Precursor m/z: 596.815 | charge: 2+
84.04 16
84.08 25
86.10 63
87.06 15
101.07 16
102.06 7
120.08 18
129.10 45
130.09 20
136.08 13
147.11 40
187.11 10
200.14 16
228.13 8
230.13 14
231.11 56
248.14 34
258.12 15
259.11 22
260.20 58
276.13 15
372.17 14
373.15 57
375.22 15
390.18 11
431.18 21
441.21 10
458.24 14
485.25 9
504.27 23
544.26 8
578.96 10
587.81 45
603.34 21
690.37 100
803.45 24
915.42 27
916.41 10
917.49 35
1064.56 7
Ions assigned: 84.04 -> E-H2O immonium; 84.08 -> K-NH3 immonium; 86.10 -> L/I immonium; 87.06 -> N immonium; 101.07 -> a1; 102.06 -> E immonium; 120.08 -> F immonium; 129.10 -> y1-H2O; 130.09 -> y1-NH3; 147.11 -> y1; 187.11 -> int SV; 200.14 -> int NI-CO; 228.13 -> int NI; 248.14 -> a2; 258.12 -> b2-H2O; 259.11 -> b2-NH3; 260.20 -> y2; 276.13 -> b2; 372.17 -> b3-H2O; 373.15 -> b3-NH3; 375.22 -> y3; 390.18 -> b3; 431.18 -> int SVED; 485.25 -> b4-H2O; 504.27 -> y4; 587.81 -> precursor-H2O 2+; 603.34 -> y5; 690.37 -> y6; 803.45 -> y7; 915.42 -> b8-H2O; 916.41 -> b8-NH3; 917.49 -> y8; 1064.56 -> y9
What it could be:
  QFNISVEDIK (prob. 99%)
Molecular formula: C53H85N13O18
Matched intensity: 87%
Bond coverage: 9 of 9
Measured neutral mass: 1191.615 Da

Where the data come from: The sample originates from Staphylococcus aureus. Conditions of this sample: material: cytoplasmic proteins; method: label-free nanoLC-MS/MS. Cleavage enzyme: trypsin.